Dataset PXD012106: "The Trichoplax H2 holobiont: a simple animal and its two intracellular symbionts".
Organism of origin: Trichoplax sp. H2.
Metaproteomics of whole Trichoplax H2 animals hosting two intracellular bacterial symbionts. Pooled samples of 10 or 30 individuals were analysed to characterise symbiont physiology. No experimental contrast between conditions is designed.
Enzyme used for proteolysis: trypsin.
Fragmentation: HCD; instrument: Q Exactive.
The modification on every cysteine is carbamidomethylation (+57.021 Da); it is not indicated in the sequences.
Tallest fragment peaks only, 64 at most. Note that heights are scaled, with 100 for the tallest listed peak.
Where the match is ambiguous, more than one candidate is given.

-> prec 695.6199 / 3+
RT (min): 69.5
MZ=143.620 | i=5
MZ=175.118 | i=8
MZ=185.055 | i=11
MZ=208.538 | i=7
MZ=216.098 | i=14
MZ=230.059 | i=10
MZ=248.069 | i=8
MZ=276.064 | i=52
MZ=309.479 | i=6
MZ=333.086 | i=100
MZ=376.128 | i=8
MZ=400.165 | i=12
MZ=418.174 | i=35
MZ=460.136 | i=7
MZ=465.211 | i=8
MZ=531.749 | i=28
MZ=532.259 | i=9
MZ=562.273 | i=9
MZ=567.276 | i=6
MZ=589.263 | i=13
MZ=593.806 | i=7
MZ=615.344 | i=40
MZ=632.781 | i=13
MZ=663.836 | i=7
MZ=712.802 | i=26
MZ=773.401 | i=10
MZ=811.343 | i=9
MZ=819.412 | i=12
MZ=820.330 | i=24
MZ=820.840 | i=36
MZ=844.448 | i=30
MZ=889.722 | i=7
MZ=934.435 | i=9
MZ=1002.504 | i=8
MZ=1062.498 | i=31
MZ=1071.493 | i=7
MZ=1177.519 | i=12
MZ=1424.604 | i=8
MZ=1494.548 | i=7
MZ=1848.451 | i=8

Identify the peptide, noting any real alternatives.
CDGISQCSN(deam)GADEKNCLR
P(correct): 99%

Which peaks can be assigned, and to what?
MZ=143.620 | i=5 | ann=unknown
MZ=175.118 | i=8 | ann=y1
MZ=185.055 | i=11 | ann=unknown
MZ=208.538 | i=7 | ann=unknown
MZ=216.098 | i=14 | ann=SQ internal
MZ=230.059 | i=10 | ann=unknown
MZ=248.069 | i=8 | ann=a2
MZ=276.064 | i=52 | ann=b2
MZ=309.479 | i=6 | ann=unknown
MZ=333.086 | i=100 | ann=b3
MZ=376.128 | i=8 | ann=SQC internal
MZ=400.165 | i=12 | ann=unknown
MZ=418.174 | i=35 | ann=unknown
MZ=460.136 | i=7 | ann=unknown
MZ=465.211 | i=8 | ann=unknown
MZ=531.749 | i=28 | ann=y9(2+)
MZ=532.259 | i=9 | ann=unknown
MZ=562.273 | i=9 | ann=y4
MZ=567.276 | i=6 | ann=unknown
MZ=589.263 | i=13 | ann=y10(2+)
MZ=593.806 | i=7 | ann=unknown
MZ=615.344 | i=40 | ann=unknown
MZ=632.781 | i=13 | ann=y11(2+)
MZ=663.836 | i=7 | ann=unknown
MZ=712.802 | i=26 | ann=y12(2+)
MZ=773.401 | i=10 | ann=unknown
MZ=811.343 | i=9 | ann=y14-18(2+)
MZ=819.412 | i=12 | ann=y6
MZ=820.330 | i=24 | ann=y14(2+)
MZ=820.840 | i=36 | ann=unknown
MZ=844.448 | i=30 | ann=unknown
MZ=889.722 | i=7 | ann=unknown
MZ=934.435 | i=9 | ann=y7
MZ=1002.504 | i=8 | ann=unknown
MZ=1062.498 | i=31 | ann=y9
MZ=1071.493 | i=7 | ann=unknown
MZ=1177.519 | i=12 | ann=y10
MZ=1424.604 | i=8 | ann=y12
MZ=1494.548 | i=7 | ann=unknown
MZ=1848.451 | i=8 | ann=unknown

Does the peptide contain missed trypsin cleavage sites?
1, on the C-terminal side of K14.

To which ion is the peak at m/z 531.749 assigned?
Peak at m/z 531.749, assigned y9(2+): the last 9 residues (GADEKNCLR), charge 2+.

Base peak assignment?
m/z 333.086: b3, the first 3 residues (CDG), charge 1+.